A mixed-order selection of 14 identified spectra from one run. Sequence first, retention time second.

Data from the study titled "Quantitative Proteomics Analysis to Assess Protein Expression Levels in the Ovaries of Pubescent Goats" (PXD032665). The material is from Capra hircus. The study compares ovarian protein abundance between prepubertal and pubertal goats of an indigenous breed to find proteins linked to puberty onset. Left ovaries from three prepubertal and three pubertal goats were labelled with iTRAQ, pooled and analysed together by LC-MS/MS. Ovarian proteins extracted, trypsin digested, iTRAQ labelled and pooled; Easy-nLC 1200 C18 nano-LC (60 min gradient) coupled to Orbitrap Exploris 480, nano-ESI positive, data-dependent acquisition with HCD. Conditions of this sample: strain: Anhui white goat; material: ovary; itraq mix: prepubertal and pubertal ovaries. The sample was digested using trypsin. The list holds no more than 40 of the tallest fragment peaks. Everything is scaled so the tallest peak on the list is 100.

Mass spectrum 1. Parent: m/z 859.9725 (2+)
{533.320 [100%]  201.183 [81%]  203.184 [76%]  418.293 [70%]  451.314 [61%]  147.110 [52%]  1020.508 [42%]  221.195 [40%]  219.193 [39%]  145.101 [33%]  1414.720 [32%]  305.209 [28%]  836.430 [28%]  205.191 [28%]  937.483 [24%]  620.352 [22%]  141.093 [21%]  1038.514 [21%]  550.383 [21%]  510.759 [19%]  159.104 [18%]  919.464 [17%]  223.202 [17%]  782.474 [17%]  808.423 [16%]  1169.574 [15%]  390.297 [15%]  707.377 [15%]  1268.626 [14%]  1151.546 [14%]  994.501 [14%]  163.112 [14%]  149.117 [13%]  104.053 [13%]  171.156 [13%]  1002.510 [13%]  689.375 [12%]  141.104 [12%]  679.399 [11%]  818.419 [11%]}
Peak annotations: 451.314 [y1+ +K(itraq8)] | 550.383 [y2+ +V] | 782.474 [y4+ +TM] | 418.293 [b1+ +(itraq8)-L] | 533.320 [b2+ +D] | 620.352 [b3+ +S] | 707.377 [b4+ +S] | 836.430 [b5+ +E] | 937.483 [b6+ +T] | 1038.514 [b7+ +T] | 1169.574 [b8+ +M] | 1268.626 [b9+ +V] | 689.375 [b4-H2O+] | 818.419 [b5-H2O+] | 919.464 [b6-H2O+] | 1020.508 [b7-H2O+] | 1151.546 [b8-H2O+] | 390.297 [a1+] | 104.053 [M immonium] | 305.209 [tag ion]
Peptide: (itraq8)-LDSSETTMVK(itraq8) (high)
RT: 34.1 min

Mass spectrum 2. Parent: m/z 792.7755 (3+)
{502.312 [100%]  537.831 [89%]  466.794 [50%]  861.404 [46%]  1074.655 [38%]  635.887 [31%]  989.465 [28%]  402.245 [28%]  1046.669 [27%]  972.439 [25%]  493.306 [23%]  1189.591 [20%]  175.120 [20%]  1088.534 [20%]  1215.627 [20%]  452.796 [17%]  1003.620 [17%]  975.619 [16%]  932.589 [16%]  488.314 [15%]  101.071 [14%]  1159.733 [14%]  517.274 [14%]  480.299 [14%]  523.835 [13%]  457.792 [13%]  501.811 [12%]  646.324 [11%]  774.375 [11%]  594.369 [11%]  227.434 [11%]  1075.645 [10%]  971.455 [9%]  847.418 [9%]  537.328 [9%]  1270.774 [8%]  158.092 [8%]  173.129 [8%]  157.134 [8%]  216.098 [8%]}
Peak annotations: 175.120 [y1+ +R] | 402.245 [y3+ +NL] | 517.274 [y4+ +D] | 646.324 [y5+ +E] | 774.375 [y6+ +Q] | 861.404 [y7+ +S] | 989.465 [y8+ +Q] | 1088.534 [y9+ +V] | 1189.591 [y10+ +T] | 932.589 [b6+] | 466.794 [b6++] | 1003.620 [b7+ +A] | 502.312 [b7++] | 1074.655 [b8+ +A] | 537.831 [b8++] | 594.369 [b9++ +L] | 158.092 [y1-NH3+] | 971.455 [y8-H2O+] | 972.439 [y8-NH3+] | 457.792 [b6-H2O++] | 493.306 [b7-H2O++] | 1270.774 [b10-H2O+] | 635.887 [b10-H2O++] | 975.619 [a7+] | 1046.669 [a8+] | 216.098 [int(QS)] | 101.071 [Q immonium]
Peptide: (itraq8)-RVLTGTAALTVQSQEDNLR (high)
RT: 39.3 min

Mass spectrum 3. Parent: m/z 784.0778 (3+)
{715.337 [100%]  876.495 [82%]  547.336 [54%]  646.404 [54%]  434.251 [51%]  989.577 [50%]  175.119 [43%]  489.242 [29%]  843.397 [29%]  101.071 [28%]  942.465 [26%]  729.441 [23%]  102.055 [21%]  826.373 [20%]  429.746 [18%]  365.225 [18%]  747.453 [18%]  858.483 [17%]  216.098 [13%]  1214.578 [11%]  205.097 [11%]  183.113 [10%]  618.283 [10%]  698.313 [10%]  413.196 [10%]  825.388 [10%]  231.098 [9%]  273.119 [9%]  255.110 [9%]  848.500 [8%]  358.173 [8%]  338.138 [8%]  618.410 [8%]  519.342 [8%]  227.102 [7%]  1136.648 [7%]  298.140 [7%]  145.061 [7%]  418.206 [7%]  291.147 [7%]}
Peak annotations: 175.119 [y1+ +R] | 418.206 [y3+ +QD] | 489.242 [y4+ +A] | 618.283 [y5+ +E] | 715.337 [y6+ +P] | 358.173 [y6++] | 843.397 [y7+ +Q] | 942.465 [y8+ +V] | 1214.578 [y11+ +GSQ] | 434.251 [b1+ +(itraq8)-E] | 547.336 [b2+ +L] | 646.404 [b3+ +V] | 747.453 [b4+ +T] | 876.495 [b5+ +E] | 989.577 [b6+ +L] | 1136.648 [b7+ +F] | 273.119 [y2-NH3+] | 698.313 [y6-NH3+] | 825.388 [y7-H2O+] | 826.373 [y7-NH3+] | 413.196 [y7-H2O++] | 729.441 [b4-H2O+] | 858.483 [b5-H2O+] | 519.342 [a2+] | 618.410 [a3+] | 848.500 [a5+] | 145.061 [int(GS)] | 205.097 [int(FG)] | 216.098 [int(SQ)] | 227.102 [int(PE)] | 231.098 [int(TE)] | 298.140 [int(PEA)] | 101.071 [Q immonium] | 102.055 [E immonium]
Peptide: (itraq8)-ELVTELFGSQVQPEAQDR (high)
RT: 54.5 min

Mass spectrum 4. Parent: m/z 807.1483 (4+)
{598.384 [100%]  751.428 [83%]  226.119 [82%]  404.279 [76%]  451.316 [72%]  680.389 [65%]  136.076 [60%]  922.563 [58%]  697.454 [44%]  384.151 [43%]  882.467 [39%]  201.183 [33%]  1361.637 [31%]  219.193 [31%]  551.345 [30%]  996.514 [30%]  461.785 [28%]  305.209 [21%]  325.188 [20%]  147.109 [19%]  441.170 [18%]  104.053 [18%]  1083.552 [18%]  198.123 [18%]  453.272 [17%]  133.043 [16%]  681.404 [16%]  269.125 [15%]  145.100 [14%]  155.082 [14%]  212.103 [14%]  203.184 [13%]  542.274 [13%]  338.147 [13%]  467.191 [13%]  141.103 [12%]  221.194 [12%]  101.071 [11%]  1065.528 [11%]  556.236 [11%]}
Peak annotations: 451.316 [y1+ +K(itraq8)] | 598.384 [y2+ +F] | 697.454 [y3+ +V] | 922.563 [y5+ +PQ] | 461.785 [y5++] | 404.279 [b1+ +(itraq8)-V] | 551.345 [b2+ +F] | 680.389 [b3+ +E] | 751.428 [b4+ +A] | 882.467 [b5+ +M] | 996.514 [b6+ +N] | 1083.552 [b7+ +S] | 1361.637 [b9+ +YD] | 453.272 [y5-NH3++] | 1065.528 [b7-H2O+] | 155.082 [int(GP)] | 198.123 [int(PQ-CO)] | 212.103 [int(GPG)] | 226.119 [int(PQ)] | 269.125 [int(GPGG)] | 325.188 [int(PQV)] | 384.151 [int(PGGGD)] | 101.071 [Q immonium] | 104.053 [M immonium] | 133.043 [C(cam) immonium] | 136.076 [Y immonium] | 305.209 [tag ion]
Peptide: (itraq8)-VFEAMNSYDLGC(cam)GPGGGDTAPQVFK(itraq8) (high)
RT: 55.6 min

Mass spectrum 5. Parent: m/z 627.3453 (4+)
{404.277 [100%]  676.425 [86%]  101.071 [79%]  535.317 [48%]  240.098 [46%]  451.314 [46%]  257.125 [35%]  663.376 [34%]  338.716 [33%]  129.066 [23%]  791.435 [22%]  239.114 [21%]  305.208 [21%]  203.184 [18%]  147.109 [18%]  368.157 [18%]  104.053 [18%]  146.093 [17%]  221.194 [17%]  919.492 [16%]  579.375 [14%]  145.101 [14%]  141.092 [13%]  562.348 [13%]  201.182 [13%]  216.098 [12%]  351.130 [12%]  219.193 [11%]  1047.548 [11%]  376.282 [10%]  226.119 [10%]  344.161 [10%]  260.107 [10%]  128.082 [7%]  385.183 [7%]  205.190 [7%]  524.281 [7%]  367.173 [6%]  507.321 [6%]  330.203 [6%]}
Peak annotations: 451.314 [y1+ +K(itraq8)] | 579.375 [y2+ +Q] | 676.425 [y3+ +P] | 338.716 [y3++] | 404.277 [b1+ +(itraq8)-V] | 535.317 [b2+ +M] | 663.376 [b3+ +Q] | 791.435 [b4+ +Q] | 919.492 [b5+ +Q] | 1047.548 [b6+ +Q] | 562.348 [y2-NH3+] | 330.203 [y3-NH3++] | 376.282 [a1+] | 507.321 [a2+] | 216.098 [int(SQ)] | 226.119 [int(PQ)] | 257.125 [int(QQ)] | 260.107 [int(MQ)] | 385.183 [int(QQQ)] | 101.071 [Q immonium] | 104.053 [M immonium] | 305.208 [tag ion]
Peptide: (itraq8)-VMQQQQQASQQQLPQK(itraq8) (high)
RT: 31.9 min

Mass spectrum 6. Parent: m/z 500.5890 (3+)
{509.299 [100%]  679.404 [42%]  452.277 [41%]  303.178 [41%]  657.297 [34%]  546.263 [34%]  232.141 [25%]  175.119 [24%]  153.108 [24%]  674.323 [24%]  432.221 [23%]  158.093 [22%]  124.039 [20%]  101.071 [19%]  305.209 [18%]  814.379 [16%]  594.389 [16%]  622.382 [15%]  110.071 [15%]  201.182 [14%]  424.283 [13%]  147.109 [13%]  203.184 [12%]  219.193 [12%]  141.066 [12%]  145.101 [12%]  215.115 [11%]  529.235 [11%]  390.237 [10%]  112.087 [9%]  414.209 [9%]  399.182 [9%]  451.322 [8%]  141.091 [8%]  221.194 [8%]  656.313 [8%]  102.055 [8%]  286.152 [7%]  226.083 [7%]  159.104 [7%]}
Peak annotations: 175.119 [y1+ +R] | 232.141 [y2+ +G] | 303.178 [y3+ +A] | 432.221 [y4+ +E] | 546.263 [y5+ +N] | 674.323 [y6+ +Q] | 452.277 [b1+ +(itraq8)-F] | 509.299 [b2+ +G] | 622.382 [b3+ +L] | 679.404 [b4+ +G] | 158.093 [y1-NH3+] | 215.115 [y2-NH3+] | 286.152 [y3-NH3+] | 414.209 [y4-H2O+] | 529.235 [y5-NH3+] | 656.313 [y6-H2O+] | 657.297 [y6-NH3+] | 814.379 [y8-CH4SO+] | 424.283 [a1+] | 594.389 [a3+] | 101.071 [Q immonium] | 102.055 [E immonium] | 112.087 [R-NH3 immonium]
Peptide: (itraq8)-FGLGM(ox)QNEAGR (high)
RT: 32.5 min

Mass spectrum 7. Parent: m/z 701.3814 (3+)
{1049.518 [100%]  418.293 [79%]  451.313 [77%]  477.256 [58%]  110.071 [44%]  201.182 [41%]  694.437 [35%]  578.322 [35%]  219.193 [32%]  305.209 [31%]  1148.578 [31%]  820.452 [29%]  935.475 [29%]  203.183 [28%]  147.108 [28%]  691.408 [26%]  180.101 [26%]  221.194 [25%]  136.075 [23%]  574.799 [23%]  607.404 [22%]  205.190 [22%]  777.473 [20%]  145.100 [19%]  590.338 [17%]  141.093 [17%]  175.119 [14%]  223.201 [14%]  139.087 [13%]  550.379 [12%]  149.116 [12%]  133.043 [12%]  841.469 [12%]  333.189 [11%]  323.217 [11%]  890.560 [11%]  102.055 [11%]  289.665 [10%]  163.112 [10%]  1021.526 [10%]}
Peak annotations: 451.313 [y1+ +K(itraq8)] | 550.379 [y2+ +V] | 607.404 [y3+ +G] | 694.437 [y4+ +S] | 841.469 [y5+ +M(ox)] | 418.293 [b1+ +(itraq8)-I] | 578.322 [b2+ +C(cam)] | 691.408 [b3+ +L] | 820.452 [b4+ +E] | 935.475 [b5+ +D] | 1049.518 [b6+ +N] | 1148.578 [b7+ +V] | 777.473 [y5-CH4SO+] | 890.560 [y6-CH4SO+] | 1021.526 [a6+] | 102.055 [E immonium] | 133.043 [C(cam) immonium] | 305.209 [tag ion]
Peptide: (itraq8)-IC(cam)LEDNVLM(ox)SGVK(itraq8) (high)
RT: 46.6 min

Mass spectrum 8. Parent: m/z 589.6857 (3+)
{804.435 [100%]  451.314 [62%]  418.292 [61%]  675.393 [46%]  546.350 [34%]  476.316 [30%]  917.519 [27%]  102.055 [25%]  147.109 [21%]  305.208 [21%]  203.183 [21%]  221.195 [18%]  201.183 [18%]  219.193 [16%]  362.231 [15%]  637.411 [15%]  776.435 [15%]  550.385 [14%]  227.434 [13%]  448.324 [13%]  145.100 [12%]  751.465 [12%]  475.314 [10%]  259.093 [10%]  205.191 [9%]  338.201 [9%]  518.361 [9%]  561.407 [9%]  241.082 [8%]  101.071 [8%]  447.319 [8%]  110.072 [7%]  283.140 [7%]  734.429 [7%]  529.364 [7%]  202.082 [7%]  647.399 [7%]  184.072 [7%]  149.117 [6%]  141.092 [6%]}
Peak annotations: 451.314 [y1+ +K(itraq8)] | 550.385 [y2+ +V] | 637.411 [y3+ +S] | 751.465 [y4+ +N] | 418.292 [b1+ +(itraq8)-L] | 546.350 [b2+ +Q] | 675.393 [b3+ +E] | 804.435 [b4+ +E] | 917.519 [b5+ +I] | 734.429 [y4-NH3+] | 518.361 [a2+] | 647.399 [a3+] | 776.435 [a4+] | 184.072 [int(NS-H2O)] | 202.082 [int(NS)] | 101.071 [Q immonium] | 102.055 [E immonium] | 305.208 [tag ion]
Peptide: (itraq8)-LQEEIVNSVK(itraq8) (high)
RT: 44.0 min

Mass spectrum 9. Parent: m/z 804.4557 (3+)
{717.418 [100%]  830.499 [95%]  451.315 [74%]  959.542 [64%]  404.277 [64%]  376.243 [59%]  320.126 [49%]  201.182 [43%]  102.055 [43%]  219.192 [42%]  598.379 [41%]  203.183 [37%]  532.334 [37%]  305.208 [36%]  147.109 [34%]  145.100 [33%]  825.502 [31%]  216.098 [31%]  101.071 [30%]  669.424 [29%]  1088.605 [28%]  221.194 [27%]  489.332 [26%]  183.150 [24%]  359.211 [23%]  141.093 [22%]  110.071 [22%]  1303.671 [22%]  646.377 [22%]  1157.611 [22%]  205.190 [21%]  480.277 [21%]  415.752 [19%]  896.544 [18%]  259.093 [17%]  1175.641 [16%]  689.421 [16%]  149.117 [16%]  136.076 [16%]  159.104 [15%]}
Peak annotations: 451.315 [y1+ +K(itraq8)] | 598.379 [y2+ +F] | 669.424 [y3+ +A] | 825.502 [y5+ +GV] | 896.544 [y6+ +A] | 404.277 [b1+ +(itraq8)-V] | 532.334 [b2+ +Q] | 646.377 [b4+ +GG] | 717.418 [b5+ +A] | 830.499 [b6+ +L] | 959.542 [b7+ +E] | 1088.605 [b8+ +E] | 1303.671 [b10+ +SQ] | 376.243 [y4-NH3++] | 1157.611 [b9-H2O+] | 689.421 [a5+] | 216.098 [int(SQ)] | 259.093 [int(EE)] | 101.071 [Q immonium] | 102.055 [E immonium] | 305.208 [tag ion]
Peptide: (itraq8)-VQGGALEESQLVAGVAFK(itraq8) (high)
RT: 51.5 min

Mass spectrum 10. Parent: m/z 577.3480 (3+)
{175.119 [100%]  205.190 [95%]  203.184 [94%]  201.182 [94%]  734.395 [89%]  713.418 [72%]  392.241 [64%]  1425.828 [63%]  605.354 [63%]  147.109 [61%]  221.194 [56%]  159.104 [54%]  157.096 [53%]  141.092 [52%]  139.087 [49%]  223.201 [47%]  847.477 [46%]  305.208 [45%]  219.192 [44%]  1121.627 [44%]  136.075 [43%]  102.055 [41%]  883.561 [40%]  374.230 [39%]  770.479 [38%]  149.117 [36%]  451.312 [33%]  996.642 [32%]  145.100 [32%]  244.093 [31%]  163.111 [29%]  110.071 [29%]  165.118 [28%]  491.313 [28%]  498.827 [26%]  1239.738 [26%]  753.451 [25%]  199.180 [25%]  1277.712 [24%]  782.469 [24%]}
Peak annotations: 175.119 [y1+ +R] | 770.479 [y3+ +YK(itraq8)] | 883.561 [y4+ +I] | 996.642 [y5+ +L] | 498.827 [y5++] | 1239.738 [y7+ +NE] | 392.241 [b1+ +(itraq8)-S] | 491.313 [b2+ +V] | 605.354 [b3+ +N] | 734.395 [b4+ +E] | 847.477 [b5+ +L] | 753.451 [y3-NH3+] | 102.055 [E immonium] | 136.075 [Y immonium]
Peptide: (itraq8)-SVNELIYK(itraq8)R (high)
RT: 35.1 min

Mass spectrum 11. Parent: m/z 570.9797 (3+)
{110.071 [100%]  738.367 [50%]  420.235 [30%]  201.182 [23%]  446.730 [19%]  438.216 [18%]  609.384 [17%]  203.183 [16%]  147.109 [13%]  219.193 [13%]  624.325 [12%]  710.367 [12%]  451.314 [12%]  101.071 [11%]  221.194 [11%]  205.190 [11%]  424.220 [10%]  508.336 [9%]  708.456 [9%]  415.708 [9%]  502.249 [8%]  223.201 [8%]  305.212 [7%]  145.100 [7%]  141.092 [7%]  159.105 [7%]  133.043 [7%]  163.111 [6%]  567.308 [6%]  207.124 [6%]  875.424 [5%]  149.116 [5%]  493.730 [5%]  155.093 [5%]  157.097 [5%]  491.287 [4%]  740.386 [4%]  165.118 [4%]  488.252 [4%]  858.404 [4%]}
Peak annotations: 451.314 [y1+ +K(itraq8)] | 508.336 [y2+ +G] | 609.384 [y3+ +T] | 708.456 [y4+ +V] | 420.235 [b1+ +(itraq8)-D] | 567.308 [b2+ +F] | 624.325 [b3+ +G] | 738.367 [b4+ +N] | 875.424 [b5+ +H] | 438.216 [b5++] | 502.249 [b6++ +Q] | 858.404 [b5-NH3+] | 493.730 [b6-NH3++] | 710.367 [a4+] | 101.071 [Q immonium] | 110.071 [H immonium] | 305.212 [tag ion]
Peptide: (itraq8)-DFGNHQVTGK(itraq8) (high)
RT: 25.8 min

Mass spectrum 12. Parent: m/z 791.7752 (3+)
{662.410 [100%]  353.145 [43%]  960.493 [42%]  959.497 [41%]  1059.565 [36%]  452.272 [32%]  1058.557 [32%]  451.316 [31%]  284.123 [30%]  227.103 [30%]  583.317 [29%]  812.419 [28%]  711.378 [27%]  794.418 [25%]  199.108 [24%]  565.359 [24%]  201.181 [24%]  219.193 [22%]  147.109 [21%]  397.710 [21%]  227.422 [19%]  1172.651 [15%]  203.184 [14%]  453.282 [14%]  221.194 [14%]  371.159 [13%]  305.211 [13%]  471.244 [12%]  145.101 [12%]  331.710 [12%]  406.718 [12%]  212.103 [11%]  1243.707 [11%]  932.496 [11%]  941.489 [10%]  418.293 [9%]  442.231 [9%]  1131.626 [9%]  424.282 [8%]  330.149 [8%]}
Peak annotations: 451.316 [y1+ +K(itraq8)] | 565.359 [y2+ +N] | 662.410 [y3+ +P] | 331.710 [y3++] | 1131.626 [y8+] | 583.317 [b2+ +(itraq8)-FM] | 711.378 [b3+ +Q] | 812.419 [b4+ +T] | 959.497 [b5+ +F] | 1058.557 [b6+ +V] | 794.418 [b4-H2O+] | 941.489 [b5-H2O+] | 424.282 [a1+] | 199.108 [int(PE-CO)] | 212.103 [int(PN)] | 227.103 [int(PE)] | 284.123 [int(PEG)] | 305.211 [tag ion] | 960.493 [b5+ 13C] | 1059.565 [b6+ 13C]
Peptide: (itraq8)-FMQTFVLAPEGSVPNK(itraq8) (high)
RT: 55.0 min

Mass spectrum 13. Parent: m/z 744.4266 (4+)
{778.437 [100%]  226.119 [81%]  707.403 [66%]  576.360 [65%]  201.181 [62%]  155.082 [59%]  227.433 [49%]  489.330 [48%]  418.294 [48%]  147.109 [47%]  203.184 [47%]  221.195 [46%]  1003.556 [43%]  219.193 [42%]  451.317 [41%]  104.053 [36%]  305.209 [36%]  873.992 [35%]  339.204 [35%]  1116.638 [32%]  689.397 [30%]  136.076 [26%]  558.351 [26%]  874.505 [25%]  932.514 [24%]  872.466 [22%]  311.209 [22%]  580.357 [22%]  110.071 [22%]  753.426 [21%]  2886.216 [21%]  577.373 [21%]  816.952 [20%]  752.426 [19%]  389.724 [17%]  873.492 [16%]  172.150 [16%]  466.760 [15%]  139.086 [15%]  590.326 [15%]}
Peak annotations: 451.317 [y1+ +K(itraq8)] | 580.357 [y2+ +E] | 872.466 [y4+ +EY] | 752.426 [y7++ +AQK(itraq8)] | 816.952 [y8++ +E] | 873.492 [y9++ +L] | 418.294 [b1+ +(itraq8)-I] | 489.330 [b2+ +A] | 576.360 [b3+ +S] | 707.403 [b4+ +M] | 778.437 [b5+ +A] | 932.514 [b7+ +PG] | 1003.556 [b8+ +A] | 1116.638 [b9+ +L] | 558.351 [b3-H2O+] | 689.397 [b4-H2O+] | 155.082 [int(PG)] | 226.119 [int(APG)] | 104.053 [M immonium] | 136.076 [Y immonium] | 305.209 [tag ion]
Peptide: (itraq8)-IASMAPGALLLEAQK(itraq8)EYEK(itraq8) (high)
RT: 55.1 min

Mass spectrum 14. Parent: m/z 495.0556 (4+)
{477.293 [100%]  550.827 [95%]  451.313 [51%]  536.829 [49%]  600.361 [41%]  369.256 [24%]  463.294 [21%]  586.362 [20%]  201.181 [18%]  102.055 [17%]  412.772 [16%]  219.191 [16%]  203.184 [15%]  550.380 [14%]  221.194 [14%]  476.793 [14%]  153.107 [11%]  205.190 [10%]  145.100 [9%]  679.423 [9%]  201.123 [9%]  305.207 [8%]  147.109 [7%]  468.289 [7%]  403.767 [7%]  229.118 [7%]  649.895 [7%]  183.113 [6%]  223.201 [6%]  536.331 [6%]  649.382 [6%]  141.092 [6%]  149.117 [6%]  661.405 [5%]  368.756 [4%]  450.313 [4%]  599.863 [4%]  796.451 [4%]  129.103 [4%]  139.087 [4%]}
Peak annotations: 451.313 [y1+ +K(itraq8)] | 550.380 [y2+ +V] | 679.423 [y3+ +E] | 369.256 [b1++ +(itraq8)-K(itraq8)] | 412.772 [b2++ +S] | 477.293 [b3++ +E] | 550.827 [b4++ +F] | 600.361 [b5++ +V] | 649.895 [b6++ +V] | 403.767 [b2-H2O++] | 468.289 [b3-H2O++] | 102.055 [E immonium] | 305.207 [tag ion]
Peptide: (itraq8)-K(itraq8)SEFVVEVK(itraq8) (high)
RT: 36.8 min